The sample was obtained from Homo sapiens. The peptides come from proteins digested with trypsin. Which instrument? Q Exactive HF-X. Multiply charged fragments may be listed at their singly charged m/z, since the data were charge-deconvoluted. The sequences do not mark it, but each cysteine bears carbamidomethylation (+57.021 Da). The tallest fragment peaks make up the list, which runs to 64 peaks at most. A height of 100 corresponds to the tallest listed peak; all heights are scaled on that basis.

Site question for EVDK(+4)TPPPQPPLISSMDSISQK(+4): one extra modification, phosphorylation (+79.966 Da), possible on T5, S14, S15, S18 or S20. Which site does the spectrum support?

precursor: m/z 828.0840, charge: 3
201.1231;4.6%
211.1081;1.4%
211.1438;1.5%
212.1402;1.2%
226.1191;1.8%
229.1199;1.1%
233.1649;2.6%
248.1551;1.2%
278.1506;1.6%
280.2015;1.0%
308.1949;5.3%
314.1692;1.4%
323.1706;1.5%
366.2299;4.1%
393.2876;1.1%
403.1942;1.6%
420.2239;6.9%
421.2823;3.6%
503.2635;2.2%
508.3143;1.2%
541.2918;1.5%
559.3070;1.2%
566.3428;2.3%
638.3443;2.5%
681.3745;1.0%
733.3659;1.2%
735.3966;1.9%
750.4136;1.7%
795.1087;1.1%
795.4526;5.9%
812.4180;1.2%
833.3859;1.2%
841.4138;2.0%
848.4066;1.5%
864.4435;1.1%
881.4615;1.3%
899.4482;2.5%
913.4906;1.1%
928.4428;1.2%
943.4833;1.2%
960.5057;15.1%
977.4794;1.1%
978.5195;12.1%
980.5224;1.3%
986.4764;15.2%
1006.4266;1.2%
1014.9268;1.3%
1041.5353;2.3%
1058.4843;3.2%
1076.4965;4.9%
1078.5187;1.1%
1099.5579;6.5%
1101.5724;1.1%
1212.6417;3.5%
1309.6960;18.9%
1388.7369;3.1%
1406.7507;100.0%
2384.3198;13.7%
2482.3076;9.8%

Supporting ion data: y9+ at 986.4764, y12+ at 1309.6960 and y13+ at 1406.7507. Fit: T5, not S14. The ions y9+ at 986.4764, y12+ at 1309.6960 and y13+ at 1406.7507 fit T5 and not S15. T5 accounts for y9+ at 986.4764, y12+ at 1309.6960 and y13+ at 1406.7507, which S18 cannot do. The modification is located at T5, i.e. EVDK(+4)T(ph)PPPQPPLISSMDSISQK(+4).

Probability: 99%
Fragment assignments: {"a2+": 201.1231, "b2-H2O+": 211.1081, "int. PL": 211.1438, "int. PQ": 226.1191, "b2+": 229.1199, "int. DK(+4)": 248.1551, "int. PPL": 308.1949, "int. PPQ": 323.1706, "y3+": 366.2299, "int. PPPQ": 420.2239, "int. PPLI": 421.2823, "int. PPLIS": 508.3143, "b5-H3PO4+": 559.3070, "y5+": 566.3428, "y6+": 681.3745, "y7+": 812.4180, "b7-H2O+": 833.3859, "y8+": 899.4482, "y17++": 913.4906, "b9-H3PO4+": 978.5195, "y9+": 986.4764, "b9-H2O+": 1058.4843, "b9+": 1076.4965, "y10+": 1099.5579, "y11+": 1212.6417, "y12+": 1309.6960, "y13-H2O+": 1388.7369, "y13+": 1406.7507}